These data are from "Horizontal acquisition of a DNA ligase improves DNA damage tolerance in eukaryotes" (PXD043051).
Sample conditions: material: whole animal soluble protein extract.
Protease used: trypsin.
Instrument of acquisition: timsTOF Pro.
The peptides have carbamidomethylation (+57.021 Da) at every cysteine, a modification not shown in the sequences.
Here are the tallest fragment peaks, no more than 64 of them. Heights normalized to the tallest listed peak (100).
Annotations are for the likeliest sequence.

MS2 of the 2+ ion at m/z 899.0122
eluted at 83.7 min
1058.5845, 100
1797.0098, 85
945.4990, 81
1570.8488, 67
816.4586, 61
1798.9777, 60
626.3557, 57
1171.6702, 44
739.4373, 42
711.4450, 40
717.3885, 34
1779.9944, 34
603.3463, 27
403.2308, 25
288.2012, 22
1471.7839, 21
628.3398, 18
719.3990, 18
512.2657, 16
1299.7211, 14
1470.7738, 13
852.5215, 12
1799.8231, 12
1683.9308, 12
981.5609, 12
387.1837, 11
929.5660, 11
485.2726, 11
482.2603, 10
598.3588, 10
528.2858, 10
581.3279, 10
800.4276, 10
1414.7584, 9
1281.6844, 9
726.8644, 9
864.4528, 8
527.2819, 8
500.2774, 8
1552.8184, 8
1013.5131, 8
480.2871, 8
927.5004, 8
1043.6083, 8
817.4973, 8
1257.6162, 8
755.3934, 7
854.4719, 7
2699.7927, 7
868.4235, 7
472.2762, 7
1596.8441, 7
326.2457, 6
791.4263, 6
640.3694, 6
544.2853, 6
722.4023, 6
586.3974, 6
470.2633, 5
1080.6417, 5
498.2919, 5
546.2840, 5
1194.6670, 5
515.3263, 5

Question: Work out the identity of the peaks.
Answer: {"288.2012": "y2 +LR", "403.2308": "y3 +D", "603.3463": "y5 +SI", "717.3885": "y6 +N", "816.4586": "y7 +V", "945.4990": "y8 +E", "1058.5845": "y9 +L", "1171.6702": "y10 +I", "1299.7211": "y11 +Q", "1414.7584": "y12 +D", "1471.7839": "y13 +G", "1570.8488": "y14 +V", "1683.9308": "y15 +L", "326.2457": "b3 +LLV", "498.2919": "b5 +GD", "626.3557": "b6 +Q", "739.4373": "b7 +I", "852.5215": "b8 +L", "981.5609": "b9 +E", "1080.6417": "b10 +V", "1194.6670": "b11 +N", "927.5004": "y8-H2O", "1552.8184": "y14-H2O", "480.2871": "b5-H2O", "722.4023": "b7-NH3", "598.3588": "a6", "711.4450": "a7", "1797.0098": "prec", "470.2633": "DQIL internal"}

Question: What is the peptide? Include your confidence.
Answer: LLVGDQILEVNSIDLR
Assignment confidence: 0.99
Competing matches: n/a